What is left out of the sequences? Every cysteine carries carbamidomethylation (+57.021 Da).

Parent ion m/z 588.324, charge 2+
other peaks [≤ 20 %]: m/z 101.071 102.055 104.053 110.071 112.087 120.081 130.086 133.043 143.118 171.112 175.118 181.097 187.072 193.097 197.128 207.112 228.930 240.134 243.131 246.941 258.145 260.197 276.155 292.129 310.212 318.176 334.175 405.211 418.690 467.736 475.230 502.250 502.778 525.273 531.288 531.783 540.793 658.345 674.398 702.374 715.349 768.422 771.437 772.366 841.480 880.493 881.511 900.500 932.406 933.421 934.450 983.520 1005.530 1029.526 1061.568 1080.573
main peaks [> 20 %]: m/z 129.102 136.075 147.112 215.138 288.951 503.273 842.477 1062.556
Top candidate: LGYALRPQ(deam)EK [near certain]
PTMs: deamidation on Q8
Chemical formula: C53H86N14O16
Calculated mass: 1174.6346 Da
Share of listed intensity explained: 59%
Source protein: L-amino-acid oxidase (IL4I1, Q96RQ9)
Protein positions: 166-175
Organism: Homo sapiens
Precursor neutral mass: 1174.633 Da
Fragment ions: 102.06 Imm-E; 112.09 Imm-R-17; 129.10 y1-18; 130.09 y1-17; 136.08 Imm-Y; 143.12 a2; 147.11 y1; 171.11 b2; 258.15 y2-18; 276.16 y2; 292.13 GYA internal; 334.18 b3; 405.21 b4; 502.25 y4; 503.27 y8^2; 531.78 y9^2; 658.35 y5; 674.40 b6; 771.44 b7; 842.48 y7; 900.50 b8; 1005.53 y8; 1029.53 b9; 1062.56 y9

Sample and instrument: Sample origin: Homo sapiens. Recorded for this sample: material: ejaculated spermatozoa. Peptides were produced with trypsin as the protease. The technique used to fragment the peptides was HCD.